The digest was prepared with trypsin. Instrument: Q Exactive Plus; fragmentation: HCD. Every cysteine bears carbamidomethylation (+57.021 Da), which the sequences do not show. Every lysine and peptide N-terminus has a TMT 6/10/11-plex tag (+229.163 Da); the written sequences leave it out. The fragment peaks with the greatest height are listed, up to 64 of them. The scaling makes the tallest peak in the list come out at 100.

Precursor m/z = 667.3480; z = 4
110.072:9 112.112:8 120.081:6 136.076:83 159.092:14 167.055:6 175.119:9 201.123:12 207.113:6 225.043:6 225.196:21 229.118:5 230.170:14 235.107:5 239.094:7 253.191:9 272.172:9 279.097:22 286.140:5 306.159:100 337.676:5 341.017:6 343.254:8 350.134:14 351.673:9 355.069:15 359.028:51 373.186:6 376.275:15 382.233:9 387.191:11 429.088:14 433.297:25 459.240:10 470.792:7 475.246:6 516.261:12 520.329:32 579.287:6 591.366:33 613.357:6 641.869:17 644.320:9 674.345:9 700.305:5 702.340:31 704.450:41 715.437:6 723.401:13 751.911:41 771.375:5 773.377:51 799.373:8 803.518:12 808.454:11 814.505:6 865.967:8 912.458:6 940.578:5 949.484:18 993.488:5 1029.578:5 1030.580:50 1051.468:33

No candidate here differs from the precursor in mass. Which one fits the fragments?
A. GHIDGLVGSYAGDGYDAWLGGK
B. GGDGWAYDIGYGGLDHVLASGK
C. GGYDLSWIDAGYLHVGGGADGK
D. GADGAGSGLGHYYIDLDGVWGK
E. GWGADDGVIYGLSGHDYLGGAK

B, that is, GGDGWAYDIGYGGLDHVLASGK. Totals of matched b and y ions: 2 for A, 19 for B, 2 for C, 2 for D and 1 for E.

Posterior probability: 0.99
Ion assignments: imm(H) 110.072, imm(Y) 136.076, imm(W) 159.092, internal DI-CO 201.123, internal AY-CO 207.113, internal DI 229.118, cleaved tag 230.170, internal AY 235.107, internal YD 279.097, internal DIG 286.140, internal AYD 350.134, y1 376.275, y2 433.297, b3 459.240, y7++ 470.792, b4 516.261, y3 520.329, y4 591.366, y10++ 613.357, y11++ 641.869, a5 674.345, b5 702.340, y5 704.450, y12++ 723.401, y13++ 751.911, b6 773.377, y6 803.518, y14++ 808.454, y15++ 865.967, y7 940.578, b8 1051.468